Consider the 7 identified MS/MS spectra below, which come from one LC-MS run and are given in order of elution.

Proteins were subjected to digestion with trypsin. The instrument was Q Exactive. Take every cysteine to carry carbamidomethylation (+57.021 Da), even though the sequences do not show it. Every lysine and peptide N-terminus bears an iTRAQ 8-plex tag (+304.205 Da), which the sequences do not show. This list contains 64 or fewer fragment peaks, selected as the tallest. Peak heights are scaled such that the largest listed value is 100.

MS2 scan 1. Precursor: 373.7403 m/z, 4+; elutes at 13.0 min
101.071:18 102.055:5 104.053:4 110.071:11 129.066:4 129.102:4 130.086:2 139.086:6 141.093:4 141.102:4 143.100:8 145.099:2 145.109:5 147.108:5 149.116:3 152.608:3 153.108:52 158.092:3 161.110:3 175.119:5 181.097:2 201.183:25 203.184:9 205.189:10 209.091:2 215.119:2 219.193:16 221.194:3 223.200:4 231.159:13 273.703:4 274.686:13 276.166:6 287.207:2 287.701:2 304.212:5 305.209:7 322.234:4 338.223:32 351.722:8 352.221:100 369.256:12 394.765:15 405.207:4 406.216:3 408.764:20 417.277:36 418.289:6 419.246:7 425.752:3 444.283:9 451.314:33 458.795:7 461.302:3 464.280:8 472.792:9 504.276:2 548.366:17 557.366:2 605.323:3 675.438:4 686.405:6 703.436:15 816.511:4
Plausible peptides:
#1 RIEIQPK: 0.99
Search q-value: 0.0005
Fragment ions: 352.22 b(3)^2, 451.31 y(1), 408.76 b(4)^2, 101.07 Q immonium, 548.37 y(2), 703.44 b(3), 274.69 y(2)^2, 231.16 b(1)^2, 472.79 b(5)^2, 464.28 b(5)-NH3^2, 305.21 whole tag, 686.41 b(3)-NH3, 102.06 E immonium, 816.51 b(4), 675.44 a(3), 287.70 b(2)^2, 557.37 b(2)-NH3

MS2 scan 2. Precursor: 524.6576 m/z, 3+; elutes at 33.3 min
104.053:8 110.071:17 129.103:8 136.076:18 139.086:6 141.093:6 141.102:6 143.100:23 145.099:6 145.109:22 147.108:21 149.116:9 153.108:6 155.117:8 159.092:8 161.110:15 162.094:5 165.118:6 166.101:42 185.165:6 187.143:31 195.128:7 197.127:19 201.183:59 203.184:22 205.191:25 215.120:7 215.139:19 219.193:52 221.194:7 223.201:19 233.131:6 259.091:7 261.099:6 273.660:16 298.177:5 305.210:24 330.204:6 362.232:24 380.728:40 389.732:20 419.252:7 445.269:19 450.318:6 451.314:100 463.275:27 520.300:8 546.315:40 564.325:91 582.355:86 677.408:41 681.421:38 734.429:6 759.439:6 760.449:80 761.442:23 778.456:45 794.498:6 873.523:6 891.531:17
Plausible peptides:
#1 GTTITLVMK: 0.99
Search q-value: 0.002
Fragment ions: 451.31 y(1), 564.33 b(3), 582.36 y(2), 760.45 b(5)-H2O, 778.46 b(5), 677.41 b(4), 546.32 b(3)-H2O, 681.42 y(3), 187.14 int(TI-CO), 463.28 b(2), 305.21 whole tag, 362.23 b(1), 197.13 int(TI-H2O), 445.27 b(2)-H2O, 215.14 int(TI), 891.53 b(6), 104.05 M immonium, 794.50 y(4), 873.52 b(6)-H2O

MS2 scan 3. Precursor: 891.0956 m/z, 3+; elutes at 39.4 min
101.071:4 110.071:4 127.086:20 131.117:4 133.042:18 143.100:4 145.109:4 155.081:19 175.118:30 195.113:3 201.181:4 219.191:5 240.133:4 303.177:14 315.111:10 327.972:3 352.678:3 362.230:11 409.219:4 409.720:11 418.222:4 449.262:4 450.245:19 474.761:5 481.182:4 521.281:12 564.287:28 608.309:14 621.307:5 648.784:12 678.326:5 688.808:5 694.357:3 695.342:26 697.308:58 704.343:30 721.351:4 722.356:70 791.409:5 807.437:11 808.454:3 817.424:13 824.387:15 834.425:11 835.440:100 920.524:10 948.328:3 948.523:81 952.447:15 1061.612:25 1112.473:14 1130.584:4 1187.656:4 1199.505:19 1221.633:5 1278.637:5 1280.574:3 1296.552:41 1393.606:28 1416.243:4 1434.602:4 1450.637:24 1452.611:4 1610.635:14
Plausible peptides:
#1 GSDGTLLLCGPPSCQESSAFQR: 0.99
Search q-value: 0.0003
Species: Ctenopharyngodon idella
Fragment ions: 835.44 b(6), 948.52 b(7), 722.36 b(5), 697.31 y(12)^2, 1296.55 y(11), 175.12 y(1), 704.34 b(5)-H2O, 1393.61 y(12), 564.29 b(3), 695.34 y(6), 1061.61 b(8), 1450.64 y(13), 127.09 int(GP-CO), 155.08 int(GP), 1199.51 y(10), 450.25 y(3), 133.04 C(cam) immonium, 824.39 y(7), 952.45 y(8), 1112.47 y(9), 1610.64 y(14), 303.18 y(2), 608.31 y(5), 817.42 b(6)-H2O, 648.78 y(11)^2, 521.28 y(4), 362.23 b(1), 920.52 a(7), 315.11 int(CGP), 1221.63 b(9), 688.81 y(12)-NH3^2, 1278.64 b(10), 678.33 y(6)-NH3, 621.31 b(4), 449.26 b(2), 101.07 Q immonium, 195.11 int(PP)

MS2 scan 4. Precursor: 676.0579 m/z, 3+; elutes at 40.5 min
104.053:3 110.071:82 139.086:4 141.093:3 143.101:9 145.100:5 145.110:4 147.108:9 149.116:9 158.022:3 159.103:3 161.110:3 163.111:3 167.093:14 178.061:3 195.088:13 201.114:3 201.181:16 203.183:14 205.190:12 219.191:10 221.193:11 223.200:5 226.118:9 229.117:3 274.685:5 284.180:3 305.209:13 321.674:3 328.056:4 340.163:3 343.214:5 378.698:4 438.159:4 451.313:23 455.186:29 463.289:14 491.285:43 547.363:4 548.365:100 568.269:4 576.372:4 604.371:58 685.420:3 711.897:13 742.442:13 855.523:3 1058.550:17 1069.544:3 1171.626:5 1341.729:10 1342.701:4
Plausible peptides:
#1 WIPQNDLLGHPK: 0.90
#2 WLPQNDLLGHPK: 0.10
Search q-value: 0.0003
Fragment ions under the best match: 548.37 y(2), 110.07 H immonium, 604.37 b(2), 491.29 b(1), 455.19 int(PQND), 451.31 y(1), 1058.55 b(6), 463.29 a(1), 711.90 y(10)^2, 305.21 whole tag, 742.44 y(4), 1341.73 b(9), 1171.63 b(7), 343.21 y(3)^2, 274.69 y(2)^2, 576.37 a(2), 568.27 int(PQNDL), 855.52 y(5), 229.12 int(DL), 685.42 y(3)

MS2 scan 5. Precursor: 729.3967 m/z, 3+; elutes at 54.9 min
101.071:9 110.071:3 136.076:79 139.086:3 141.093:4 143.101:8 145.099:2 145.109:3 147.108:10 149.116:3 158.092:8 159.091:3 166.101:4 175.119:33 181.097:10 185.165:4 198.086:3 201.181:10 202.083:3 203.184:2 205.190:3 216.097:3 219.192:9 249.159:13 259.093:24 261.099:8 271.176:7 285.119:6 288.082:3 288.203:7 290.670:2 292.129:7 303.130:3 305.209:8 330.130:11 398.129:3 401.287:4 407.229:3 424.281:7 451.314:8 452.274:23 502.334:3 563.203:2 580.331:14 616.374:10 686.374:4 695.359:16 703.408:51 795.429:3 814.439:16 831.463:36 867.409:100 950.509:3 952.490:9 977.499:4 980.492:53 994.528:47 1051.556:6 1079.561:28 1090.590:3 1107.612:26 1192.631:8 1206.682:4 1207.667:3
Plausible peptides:
#1 FQDGDLVLYQSNTILR: 0.99
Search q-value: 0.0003
Fragment ions: 867.41 b(5), 136.08 Y immonium, 980.49 b(6), 703.41 y(6), 994.53 y(8), 831.46 y(7), 175.12 y(1), 1079.56 b(7), 1107.61 y(9), 452.27 b(1), 695.36 b(3), 814.44 y(7)-NH3, 580.33 b(2), 616.37 y(5), 101.07 Q immonium, 305.21 whole tag, 1192.63 b(8), 158.09 y(1)-NH3, 292.13 int(YQ), 288.20 y(2), 424.28 a(1), 271.18 y(2)-NH3, 285.12 int(SNT-H2O), 977.50 y(8)-NH3, 401.29 y(3), 686.37 y(6)-NH3, 1206.68 y(10), 1090.59 y(9)-NH3, 303.13 int(SNT), 407.23 y(7)-H2O^2, 502.33 y(4), 198.09 int(QS-H2O), 216.10 int(QS), 288.08 int(DGD), 202.08 int(SN)

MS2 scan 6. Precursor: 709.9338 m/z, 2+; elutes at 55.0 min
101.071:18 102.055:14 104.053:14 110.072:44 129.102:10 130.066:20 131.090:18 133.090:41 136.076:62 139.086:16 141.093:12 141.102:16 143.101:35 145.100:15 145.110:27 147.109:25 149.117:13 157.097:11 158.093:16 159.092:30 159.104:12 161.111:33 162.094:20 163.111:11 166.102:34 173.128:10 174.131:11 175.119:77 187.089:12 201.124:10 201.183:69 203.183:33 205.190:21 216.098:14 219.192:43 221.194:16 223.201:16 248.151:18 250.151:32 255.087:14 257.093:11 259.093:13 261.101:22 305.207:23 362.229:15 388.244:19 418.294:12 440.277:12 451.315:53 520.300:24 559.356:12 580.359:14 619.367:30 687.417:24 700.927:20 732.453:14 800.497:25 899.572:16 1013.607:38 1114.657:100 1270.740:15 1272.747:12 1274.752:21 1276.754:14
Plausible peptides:
#1 TNVIQSLLAR: 0.99
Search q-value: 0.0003
Fragment ions: 175.12 y(1), 1013.61 y(9), 619.37 b(3), 800.50 y(7), 520.30 b(2), 687.42 y(6), 700.93 p-H2O^2, 101.07 Q immonium, 158.09 y(1)-NH3, 899.57 y(8), 732.45 b(4), 559.36 y(5)

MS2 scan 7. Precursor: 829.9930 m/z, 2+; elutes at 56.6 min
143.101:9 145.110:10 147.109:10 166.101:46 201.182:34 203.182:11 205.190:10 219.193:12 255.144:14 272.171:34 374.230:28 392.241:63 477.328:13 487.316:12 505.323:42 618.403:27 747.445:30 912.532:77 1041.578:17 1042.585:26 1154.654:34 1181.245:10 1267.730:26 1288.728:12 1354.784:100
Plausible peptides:
#1 SLIEPISMIVPR: 0.99
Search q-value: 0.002
Fragment ions: 912.53 y(8), 392.24 b(1), 505.32 b(2), 272.17 y(2), 1154.65 y(10), 747.45 b(4), 618.40 b(3), 1267.73 y(11), 1041.58 y(9), 255.14 y(2)-NH3, 477.33 a(2), 1288.73 b(9), 487.32 b(2)-H2O